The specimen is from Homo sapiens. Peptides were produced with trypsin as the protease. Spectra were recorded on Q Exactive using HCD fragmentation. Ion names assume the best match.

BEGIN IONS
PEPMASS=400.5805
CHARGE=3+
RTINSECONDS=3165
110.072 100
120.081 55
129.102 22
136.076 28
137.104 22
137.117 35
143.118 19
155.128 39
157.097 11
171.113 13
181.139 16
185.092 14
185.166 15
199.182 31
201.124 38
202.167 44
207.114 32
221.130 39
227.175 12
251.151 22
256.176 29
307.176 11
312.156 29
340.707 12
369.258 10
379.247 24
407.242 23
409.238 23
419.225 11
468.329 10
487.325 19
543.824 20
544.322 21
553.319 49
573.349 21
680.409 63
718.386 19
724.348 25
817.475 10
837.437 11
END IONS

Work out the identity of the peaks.
y1 +K[+8.0142] at 155.128, y2 +T at 256.176, y3 +I at 369.258, y4 +V at 468.329, y6 +PD at 680.409, y6²⁺ at 340.707, y7 +H at 817.475, y7²⁺ at 409.238, y10²⁺ +GVL at 543.824, b2 +LG at 171.113, y1-H2O at 137.117, a2 at 143.118, int. PDV at 312.156, int. GVLH at 407.242, imm. H at 110.072, y10²⁺ 13C at 544.322

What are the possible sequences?
LGVLHPDVITK[+8.0142]
Certainty: 99%